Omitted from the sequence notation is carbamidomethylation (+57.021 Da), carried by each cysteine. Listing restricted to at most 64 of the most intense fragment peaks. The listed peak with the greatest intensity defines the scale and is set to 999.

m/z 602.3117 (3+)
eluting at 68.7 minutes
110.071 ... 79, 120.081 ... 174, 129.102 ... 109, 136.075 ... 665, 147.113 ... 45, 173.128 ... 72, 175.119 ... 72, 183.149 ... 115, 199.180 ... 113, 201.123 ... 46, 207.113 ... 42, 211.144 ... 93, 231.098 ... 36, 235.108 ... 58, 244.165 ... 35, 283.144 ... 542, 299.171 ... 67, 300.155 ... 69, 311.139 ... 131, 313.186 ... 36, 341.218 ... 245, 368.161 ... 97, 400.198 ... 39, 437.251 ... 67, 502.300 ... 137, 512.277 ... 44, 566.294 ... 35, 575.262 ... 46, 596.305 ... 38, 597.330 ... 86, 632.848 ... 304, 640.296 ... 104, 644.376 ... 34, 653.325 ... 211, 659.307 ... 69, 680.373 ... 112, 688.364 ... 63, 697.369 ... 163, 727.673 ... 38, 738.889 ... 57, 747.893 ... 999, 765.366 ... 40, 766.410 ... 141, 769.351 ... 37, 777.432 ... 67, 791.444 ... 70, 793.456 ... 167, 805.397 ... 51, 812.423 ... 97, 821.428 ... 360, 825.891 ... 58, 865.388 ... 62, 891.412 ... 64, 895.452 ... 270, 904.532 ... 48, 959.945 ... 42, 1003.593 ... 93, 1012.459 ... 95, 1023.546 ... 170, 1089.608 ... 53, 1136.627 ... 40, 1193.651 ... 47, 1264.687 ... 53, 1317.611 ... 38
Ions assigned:
120.081: immonium F
136.075: immonium Y
173.128: int LS-CO
175.119: y1
201.123: int LS
231.098: int TE
283.144: a2
311.139: b2
437.251: y3
512.277: y8^2
566.294: y4
596.305: p-H2O^3
597.330: y10^2
632.848: y11^2
653.325: y5
688.364: y12-H2O^2
697.369: y12^2
738.889: y13-H2O^2
747.893: y13^2
766.410: y6
812.423: y14-H2O^2
821.428: y14^2
895.452: y7
1023.546: y8
1136.627: y9
1193.651: y10
1264.687: y11
Rank 1: YFTEAGLKELSEYVR [very strong]
Formula: C83H125N19O26
Theoretical neutral mass: 1803.9043 Da
Bond coverage: 13 of 14
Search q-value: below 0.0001
Protein match: eIF5-mimic protein 2 (BZW1, Q7L1Q6)
Location: 232-246
Neutral mass: 1803.913 Da
Residues the ladder does not order: Y13-V14

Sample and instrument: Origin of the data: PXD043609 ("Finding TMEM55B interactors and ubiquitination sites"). Taxonomy: Homo sapiens. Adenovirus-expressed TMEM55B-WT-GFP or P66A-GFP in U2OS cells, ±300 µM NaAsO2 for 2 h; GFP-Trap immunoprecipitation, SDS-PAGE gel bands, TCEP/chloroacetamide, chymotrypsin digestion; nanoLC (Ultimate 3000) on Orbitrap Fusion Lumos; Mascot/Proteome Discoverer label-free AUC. The sample: strain: U2OS; material: cells; genotype: overexpression of TMEM55B-GFP; extract: GFP immunoprecipitation, gel bands. These are HCD spectra acquired on Orbitrap Fusion Lumos.